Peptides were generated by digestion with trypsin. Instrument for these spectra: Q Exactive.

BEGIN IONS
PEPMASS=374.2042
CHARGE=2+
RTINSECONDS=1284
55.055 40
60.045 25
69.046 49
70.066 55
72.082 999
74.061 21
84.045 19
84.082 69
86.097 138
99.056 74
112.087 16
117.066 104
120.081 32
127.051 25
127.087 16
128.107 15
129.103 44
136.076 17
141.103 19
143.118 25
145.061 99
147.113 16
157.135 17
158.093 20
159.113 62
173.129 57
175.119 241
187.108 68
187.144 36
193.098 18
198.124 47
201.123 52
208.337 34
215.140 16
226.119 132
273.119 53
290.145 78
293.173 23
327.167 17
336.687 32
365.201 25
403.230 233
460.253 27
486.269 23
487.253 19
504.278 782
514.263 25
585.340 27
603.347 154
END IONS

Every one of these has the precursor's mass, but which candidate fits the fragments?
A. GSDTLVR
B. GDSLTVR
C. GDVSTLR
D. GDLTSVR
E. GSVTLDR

The answer is E.

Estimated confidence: 99%
Matched peaks:
mz,ion
60.045,Imm-S
72.082,Imm-V
74.061,Imm-T
86.097,Imm-L/I
112.087,Imm-R-NH3
117.066,a2+
127.051,b2-H2O+
145.061,b2+
158.093,y1-NH3+
159.113,internal-SV-CO
173.129,internal-VT-CO
175.119,y1+
187.108,internal-SV
187.144,internal-TL-CO
201.123,internal-VT
215.140,internal-TL
226.119,b3-H2O+
273.119,y2-NH3+
290.145,y2+
293.173,y5-H2O++
327.167,b4-H2O+
336.687,y6-H2O++
365.201,precursor-H2O++
403.230,y3+
486.269,y4-H2O+
487.253,y4-NH3+
504.278,y4+
585.340,y5-H2O+
603.347,y5+